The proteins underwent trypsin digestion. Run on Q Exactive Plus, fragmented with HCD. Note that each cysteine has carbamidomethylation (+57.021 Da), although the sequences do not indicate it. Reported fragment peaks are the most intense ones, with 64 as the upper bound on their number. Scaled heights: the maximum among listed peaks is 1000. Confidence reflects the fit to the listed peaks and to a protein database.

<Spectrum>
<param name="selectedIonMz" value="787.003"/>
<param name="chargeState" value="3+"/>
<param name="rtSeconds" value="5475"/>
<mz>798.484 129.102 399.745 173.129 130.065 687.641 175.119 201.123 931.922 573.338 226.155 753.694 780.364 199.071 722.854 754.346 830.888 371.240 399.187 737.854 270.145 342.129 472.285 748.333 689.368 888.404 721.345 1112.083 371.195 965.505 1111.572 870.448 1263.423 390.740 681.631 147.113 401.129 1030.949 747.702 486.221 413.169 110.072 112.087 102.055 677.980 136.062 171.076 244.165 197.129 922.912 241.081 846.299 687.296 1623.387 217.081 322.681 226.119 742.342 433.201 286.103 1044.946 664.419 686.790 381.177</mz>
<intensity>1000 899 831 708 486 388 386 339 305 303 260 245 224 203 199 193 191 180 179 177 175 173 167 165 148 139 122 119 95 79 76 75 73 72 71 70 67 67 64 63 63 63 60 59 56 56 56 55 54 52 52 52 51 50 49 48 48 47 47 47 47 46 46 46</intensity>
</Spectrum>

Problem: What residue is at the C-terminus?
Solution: Arginine, written R.

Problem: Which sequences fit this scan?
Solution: SLS[Phospho]ESDTDSNNSEDPKTTPVR 90%; or SLSES[Phospho]DTDSNNSEDPKTTPVR 5%

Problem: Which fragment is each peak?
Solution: {"y1": 175.12, "y3": 371.24, "y4": 472.29, "y5": 573.34, "y7": 798.48, "y7^2": 399.75, "y13^2": 722.85, "y14^2": 780.36, "y15^2": 830.89, "y16^2": 888.40, "y17^2": 931.92, "b2": 201.12, "y7-H2O^2": 390.74, "y10-H2O": 1111.57, "y17-H2O^2": 922.91, "y19-H3PO4^2": 1030.95, "b3-H3PO4": 270.15, "b4-H3PO4": 399.19, "b5-H3PO4": 486.22, "a2": 173.13, "precursor-H3PO4^3": 754.35, "internal PV": 197.13, "internal ES-H2O": 199.07, "internal ES": 217.08, "internal PK": 226.16, "internal EDP": 342.13, "immonium E": 102.06, "immonium R-NH3": 112.09}

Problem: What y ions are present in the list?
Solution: y1, y3, y4, y5, y7, y13, y14, y15, y16 and y17.

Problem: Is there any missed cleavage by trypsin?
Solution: The enzyme failed to cut after K16, giving a count of 1.

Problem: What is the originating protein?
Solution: Synphilin-1 (SNCAIP, Q9Y6H5), residues 674 to 694.

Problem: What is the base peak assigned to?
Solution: Identity of m/z 798.484: y7 - the last 7 residues (PKTTPVR), charge 1+.